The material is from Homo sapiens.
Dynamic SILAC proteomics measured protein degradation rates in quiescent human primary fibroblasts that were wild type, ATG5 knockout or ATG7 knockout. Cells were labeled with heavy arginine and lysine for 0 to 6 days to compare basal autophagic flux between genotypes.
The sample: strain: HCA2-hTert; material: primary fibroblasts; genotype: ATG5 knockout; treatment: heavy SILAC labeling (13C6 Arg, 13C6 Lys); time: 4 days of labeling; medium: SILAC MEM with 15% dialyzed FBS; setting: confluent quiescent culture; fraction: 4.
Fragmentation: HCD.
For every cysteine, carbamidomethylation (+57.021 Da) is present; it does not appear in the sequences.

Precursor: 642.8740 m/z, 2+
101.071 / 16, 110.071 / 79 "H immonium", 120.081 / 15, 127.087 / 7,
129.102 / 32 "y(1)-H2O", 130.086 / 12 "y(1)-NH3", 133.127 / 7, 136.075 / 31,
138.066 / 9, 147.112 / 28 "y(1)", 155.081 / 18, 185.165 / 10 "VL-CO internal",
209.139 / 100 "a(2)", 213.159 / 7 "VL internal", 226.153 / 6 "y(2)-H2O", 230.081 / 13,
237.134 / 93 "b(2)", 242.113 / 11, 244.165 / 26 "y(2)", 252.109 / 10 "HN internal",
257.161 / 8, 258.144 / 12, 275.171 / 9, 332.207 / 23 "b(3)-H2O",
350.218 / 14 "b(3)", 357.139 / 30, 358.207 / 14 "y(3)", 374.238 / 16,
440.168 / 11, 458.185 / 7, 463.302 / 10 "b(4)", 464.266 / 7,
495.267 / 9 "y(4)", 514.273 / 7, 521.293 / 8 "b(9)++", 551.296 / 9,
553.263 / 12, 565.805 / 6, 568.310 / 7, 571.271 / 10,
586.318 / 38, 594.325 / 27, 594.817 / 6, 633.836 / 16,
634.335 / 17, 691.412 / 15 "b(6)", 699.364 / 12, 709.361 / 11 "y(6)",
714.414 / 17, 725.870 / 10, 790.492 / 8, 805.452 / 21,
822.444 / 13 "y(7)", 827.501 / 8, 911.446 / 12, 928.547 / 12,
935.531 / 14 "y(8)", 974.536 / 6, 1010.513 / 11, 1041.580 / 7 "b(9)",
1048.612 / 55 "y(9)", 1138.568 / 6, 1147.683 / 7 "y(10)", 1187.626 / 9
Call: HVLLIDVHNPK (confidence 0.99)
Formula: C59H97N17O15
Error: -1.2 ppm
Intensity explained: 54%
Backbone bonds with an ion: 10 of 10
Precursor neutral mass: 1283.733 Da
Order not shown by the fragments: none